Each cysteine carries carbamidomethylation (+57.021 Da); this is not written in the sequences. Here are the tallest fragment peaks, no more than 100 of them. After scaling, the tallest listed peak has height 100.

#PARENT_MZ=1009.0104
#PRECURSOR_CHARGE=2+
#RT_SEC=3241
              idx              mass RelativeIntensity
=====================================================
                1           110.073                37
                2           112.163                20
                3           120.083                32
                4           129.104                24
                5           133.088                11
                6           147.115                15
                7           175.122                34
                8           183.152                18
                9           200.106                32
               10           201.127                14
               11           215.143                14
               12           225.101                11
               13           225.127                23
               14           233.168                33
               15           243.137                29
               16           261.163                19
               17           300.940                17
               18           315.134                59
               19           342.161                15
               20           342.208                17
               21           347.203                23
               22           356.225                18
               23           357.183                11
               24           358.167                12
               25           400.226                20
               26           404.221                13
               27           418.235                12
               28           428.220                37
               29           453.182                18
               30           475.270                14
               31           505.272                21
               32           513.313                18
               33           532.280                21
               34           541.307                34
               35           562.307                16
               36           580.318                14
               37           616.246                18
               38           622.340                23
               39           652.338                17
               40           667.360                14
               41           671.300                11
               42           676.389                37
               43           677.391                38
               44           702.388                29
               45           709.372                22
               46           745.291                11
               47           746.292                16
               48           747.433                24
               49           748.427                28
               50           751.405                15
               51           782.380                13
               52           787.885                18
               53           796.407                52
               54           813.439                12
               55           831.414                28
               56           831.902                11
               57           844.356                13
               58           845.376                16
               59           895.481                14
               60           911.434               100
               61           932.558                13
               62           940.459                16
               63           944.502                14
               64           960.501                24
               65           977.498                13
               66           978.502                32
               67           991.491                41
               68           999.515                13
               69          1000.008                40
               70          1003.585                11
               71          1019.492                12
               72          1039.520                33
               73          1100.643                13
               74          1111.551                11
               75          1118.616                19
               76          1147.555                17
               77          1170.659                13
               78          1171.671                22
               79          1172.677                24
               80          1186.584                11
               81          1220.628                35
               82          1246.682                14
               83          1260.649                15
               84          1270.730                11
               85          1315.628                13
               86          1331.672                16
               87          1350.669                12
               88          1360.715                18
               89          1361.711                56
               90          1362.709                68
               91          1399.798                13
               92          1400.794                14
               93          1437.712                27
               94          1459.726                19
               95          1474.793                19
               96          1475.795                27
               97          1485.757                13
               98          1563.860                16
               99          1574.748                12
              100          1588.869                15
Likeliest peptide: (ac)-SILSHSDSAVFEGIQQEK
Confidence: confident, 99%
Molecular formula: C87H137N23O32
Mass error: +13.0 ppm
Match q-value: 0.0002
Protein match: Serine hydroxymethyltransferase (glyA, A0A1D2KDI9)
Location: 2-19
Species: Brochothrix thermosphacta
Measured neutral mass: 2016.006 Da
Stretches of unproven order: S8-A9, G13-I14, Q16-E17
Assignments: imm. H at 110.073, imm. F at 120.083, y1-H2O+ at 129.104, y1+ at 147.115, a2+ at 215.143, b2-H2O+ at 225.127, b2+ at 243.137, b3+ at 356.225, y3+ at 404.221, internal EGIQ at 428.220, y4+ at 532.280, b5-H2O+ at 562.307, b5+ at 580.318, b6+ at 667.360, y6+ at 702.388, b7+ at 782.380, y14++ at 787.885, y15++ at 831.414, b9+ at 940.459, y17++ at 944.502, y8-H2O+ at 960.501, y8+ at 978.502, parent-H2O++ at 1000.008, b10+ at 1039.520, b11+ at 1186.584, b12+ at 1315.628, y12+ at 1350.669, y13+ at 1437.712, b14+ at 1485.757, y14+ at 1574.748
Looks chimeric with: FITLSNHFPYPISEEDATIKPATSGDSTVDSSFQTAR [z=4] - y1+ at 175.122, b2+ at 261.163, y4+ at 475.270, y5+ at 622.340, y6+ at 709.372, y7+ at 796.407, b7+ at 813.439, y8+ at 911.434, y10+ at 1111.551, b10+ at 1220.628

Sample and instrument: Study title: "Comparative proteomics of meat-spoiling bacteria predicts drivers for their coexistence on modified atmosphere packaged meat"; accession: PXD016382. Recorded for this sample: material: bacterial cells; medium: meat simulation medium; time: exponential growth phase. Cleaved with trypsin. Measured on Q Exactive HF-X (HCD).